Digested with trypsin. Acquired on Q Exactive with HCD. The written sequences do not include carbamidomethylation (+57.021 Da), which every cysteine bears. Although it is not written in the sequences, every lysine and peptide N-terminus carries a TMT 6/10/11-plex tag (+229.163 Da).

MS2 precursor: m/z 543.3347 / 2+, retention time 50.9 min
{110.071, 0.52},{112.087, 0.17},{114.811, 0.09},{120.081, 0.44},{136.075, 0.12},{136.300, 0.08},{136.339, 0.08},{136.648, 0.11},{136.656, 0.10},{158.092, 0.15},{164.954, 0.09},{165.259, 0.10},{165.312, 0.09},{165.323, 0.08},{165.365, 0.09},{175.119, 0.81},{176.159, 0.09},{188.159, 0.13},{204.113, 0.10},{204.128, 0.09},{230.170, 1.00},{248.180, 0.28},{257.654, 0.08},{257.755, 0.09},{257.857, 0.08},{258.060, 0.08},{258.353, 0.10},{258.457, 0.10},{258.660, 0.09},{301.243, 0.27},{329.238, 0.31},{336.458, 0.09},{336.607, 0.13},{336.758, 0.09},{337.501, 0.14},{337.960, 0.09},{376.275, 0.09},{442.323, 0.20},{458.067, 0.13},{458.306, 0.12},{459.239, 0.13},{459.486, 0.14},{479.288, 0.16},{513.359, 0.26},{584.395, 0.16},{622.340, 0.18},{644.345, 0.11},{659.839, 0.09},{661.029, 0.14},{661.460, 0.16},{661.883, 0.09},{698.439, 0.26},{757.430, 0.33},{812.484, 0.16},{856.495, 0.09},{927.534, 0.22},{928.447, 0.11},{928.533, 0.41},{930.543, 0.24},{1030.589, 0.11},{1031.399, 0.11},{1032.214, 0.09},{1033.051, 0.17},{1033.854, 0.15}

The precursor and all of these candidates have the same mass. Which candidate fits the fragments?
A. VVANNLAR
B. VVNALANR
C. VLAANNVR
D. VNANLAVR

Answer: C
Looking at matched b and y ions, we get 3 for A, 3 for B, 9 for C and 5 for D.

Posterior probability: 99%
Fragment ions:
112.087  imm. R-NH3
158.092  y1-NH3
175.119  y1
230.170  tag ion
301.243  a1
329.238  b1
442.323  b2
513.359  b3
584.395  b4
644.345  y6
698.439  b5
757.430  y7
812.484  b6